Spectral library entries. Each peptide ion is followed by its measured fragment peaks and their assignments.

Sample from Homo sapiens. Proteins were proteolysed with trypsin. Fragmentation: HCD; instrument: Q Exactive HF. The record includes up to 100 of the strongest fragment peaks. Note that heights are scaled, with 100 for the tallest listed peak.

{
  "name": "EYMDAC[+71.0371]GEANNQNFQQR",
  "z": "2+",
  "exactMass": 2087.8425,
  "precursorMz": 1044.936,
  "Mz": [1305.596,769.410,1119.529,1479.641,899.450,1048.489,175.119,692.349,1027.537,934.452,431.237,265.119,521.170,444.282,578.306,1665.708,1288.567,820.406,303.178,276.168,1550.687,293.114,1248.574,1012.991,592.208,361.117,543.313,1028.512,406.143,247.075,1102.509,429.245,1462.616,917.451,623.301,1036.491,318.112,1001.504,610.216,147.059,475.167,430.230,234.145,539.184,340.188,981.477,902.407,482.308,1031.469,1005.494,432.155,1648.691,871.456,275.103,316.114,357.213,751.397,1050.477,582.218,896.483,303.395,608.346,996.477,1231.563,1010.465,970.736,601.235,479.178,641.309,892.100,699.380,616.334,1270.552,1796.771,413.206,1036.004,993.450,829.433,247.107,232.141,811.422,1037.475,784.261,227.102,319.129,882.489,910.799,675.319,246.090,324.168,670.303,547.191,503.267,286.153,974.521,653.222,607.343,1287.602,391.195,1533.669],
  "y": [100,97,73,62,58,50,34,34,33,32,32,30,27,26,25,25,24,24,23,23,23,23,22,21,19,17,15,14,14,13,13,12,12,11,11,10,9,9,9,9,9,8,8,8,8,8,7,7,7,7,7,7,7,6,6,6,6,6,6,6,6,6,6,5,5,5,5,5,5,5,5,5,5,5,5,5,5,5,5,5,5,5,5,4,4,4,4,4,4,4,4,4,4,4,4,4,4,4,4,4],
  "label": ["y11+","","y9+","y12+","","y8+","y1+","y5+","","y7+","y3+","a2+","b4-H2O+","","y4+","y14+","y11-NH3+","y6+","y2+","","y13+","b2+","y10+","","b5-H2O+","int. DAC[+71.0371]","","","b3-H2O+","int. MD","y9-NH3+","","y12-NH3+","","","","int. MDA","","b5+","","","","","b4+","","","","","y8-NH3+","","int. AC[+71.0371]GE","y14-NH3+","","b2-H2O+","","","","","","","","","","","","","","","","","","","","","","","","","","","","","b6+","","","","","y5-NH3+","int. AC[+71.0371]","","","","","y2-NH3+","","","","","",""]
}
Reliability: 0.90